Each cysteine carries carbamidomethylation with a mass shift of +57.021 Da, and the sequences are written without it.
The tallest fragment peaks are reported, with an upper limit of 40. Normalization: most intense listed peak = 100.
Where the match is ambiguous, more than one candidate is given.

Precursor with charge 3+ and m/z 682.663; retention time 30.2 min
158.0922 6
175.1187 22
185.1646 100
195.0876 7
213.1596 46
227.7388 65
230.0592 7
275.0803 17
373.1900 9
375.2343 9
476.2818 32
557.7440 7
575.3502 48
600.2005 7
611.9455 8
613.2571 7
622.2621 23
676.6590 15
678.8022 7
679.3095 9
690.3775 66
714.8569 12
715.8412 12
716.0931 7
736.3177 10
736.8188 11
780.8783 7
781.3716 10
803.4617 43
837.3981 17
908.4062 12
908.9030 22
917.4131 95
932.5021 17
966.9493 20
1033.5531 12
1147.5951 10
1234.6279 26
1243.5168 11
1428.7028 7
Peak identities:
- y(1), 175.12
- y(3), 375.23
- y(4), 476.28
- y(5), 575.35
- y(6), 690.38
- y(7), 803.46
- y(8), 932.50
- y(9), 1033.55
- y(10), 1147.60
- y(11), 1234.63
- y(13), 1428.70
- y(13)^2+, 714.86
- y(15)^2+, 837.40
- y(16)^2+, 917.41
- y(16)^3+, 611.95
- y(17)^2+, 966.95
- b(2), 213.16
- b(3), 373.19
- b(10)^2+, 557.74
- b(11), 1243.52
- b(11)^2+, 622.26
- b(12)^2+, 678.80
- b(13)^2+, 736.32
- y(1)-NH3, 158.09
- y(16)-H2O^2+, 908.41
- y(16)-NH3^2+, 908.90
- b(11)-H2O^2+, 613.26
- a(2), 185.16
- prec-H2O^3+, 676.66
- internal-GH, 195.09
- internal-CN, 275.08
- b(12)^2+ iso1, 679.31
- b(13)^2+ iso1, 736.82
Possible identities:
1. IVCNMGHSNTEIDVTSLR, 0.99
Mods: only the fixed ones
Chemical formula: C83H140N26O30S2
Calculated monoisotopic mass: 2044.9670 Da
Measured neutral mass: 2044.967 Da
Specificity: one end was not made by the enzyme
Residues the ladder does not order: N4-M5, G6-H7, S16-L17

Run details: The peptides come from proteins digested with trypsin. Fragmentation: HCD.